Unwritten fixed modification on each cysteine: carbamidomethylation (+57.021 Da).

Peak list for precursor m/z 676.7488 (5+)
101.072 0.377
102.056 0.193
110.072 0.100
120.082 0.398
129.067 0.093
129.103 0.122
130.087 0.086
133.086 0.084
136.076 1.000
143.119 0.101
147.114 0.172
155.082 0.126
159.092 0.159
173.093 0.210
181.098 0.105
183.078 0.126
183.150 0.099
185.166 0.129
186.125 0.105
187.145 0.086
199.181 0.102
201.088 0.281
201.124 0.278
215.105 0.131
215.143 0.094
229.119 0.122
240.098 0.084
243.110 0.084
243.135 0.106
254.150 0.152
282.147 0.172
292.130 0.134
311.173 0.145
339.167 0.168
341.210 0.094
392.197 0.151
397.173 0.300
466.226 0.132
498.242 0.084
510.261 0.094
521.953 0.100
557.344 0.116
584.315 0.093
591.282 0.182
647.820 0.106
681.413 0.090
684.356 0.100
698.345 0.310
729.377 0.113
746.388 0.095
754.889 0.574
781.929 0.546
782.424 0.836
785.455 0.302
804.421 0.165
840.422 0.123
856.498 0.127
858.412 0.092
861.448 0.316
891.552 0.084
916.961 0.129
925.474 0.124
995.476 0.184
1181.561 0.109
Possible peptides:
1. EAVDLANRIEQQYQNVLTLWHESHINMK: 0.99
Mods: none
Chemical formula: C148H231N43O46S
Monoisotopic mass: 3378.6779 Da
Mass error: +8.8 ppm
Matched intensity: 60%
Bonds covered: 14 of 27
Protein match: Dystonin (DST, Q03001)
Residues: 947-974
Species: Homo sapiens
Stretches of unproven order: E1-A2, V3-Q12, S23-I25, N26-M27
Assignments: 101.072 [Q immonium], 102.056 [a1+], 110.072 [H immonium], 129.103 [y1-H2O+], 130.087 [y1-NH3+], 136.076 [Y immonium], 147.114 [y1+], 159.092 [W immonium], 173.093 [a2+], 183.078 [b2-H2O+], 201.088 [b2+], 201.124 [internal DL-CO], 215.105 [internal VD], 229.119 [internal DL], 243.110 [internal QN], 243.135 [internal IE], 282.147 [b3-H2O+], 292.130 [internal QY], 392.197 [y3+], 397.173 [b4-H2O+], 498.242 [y8++], 510.261 [b5-H2O+], 591.282 [y9++], 647.820 [y10++], 684.356 [b12++], 698.345 [y11++], 729.377 [y6+], 746.388 [y12-NH3++], 754.889 [y12++], 804.421 [y13++], 858.412 [y7+], 861.448 [y14++], 916.961 [y15-NH3++], 925.474 [y15++], 995.476 [y8+], 1181.561 [y9+]

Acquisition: The sample derives from Homo sapiens. Conditions of this sample: material: cell line; clinical group: cervical cancer; strain: ME180C13. Enzyme: trypsin. The experiment used HCD for fragmentation.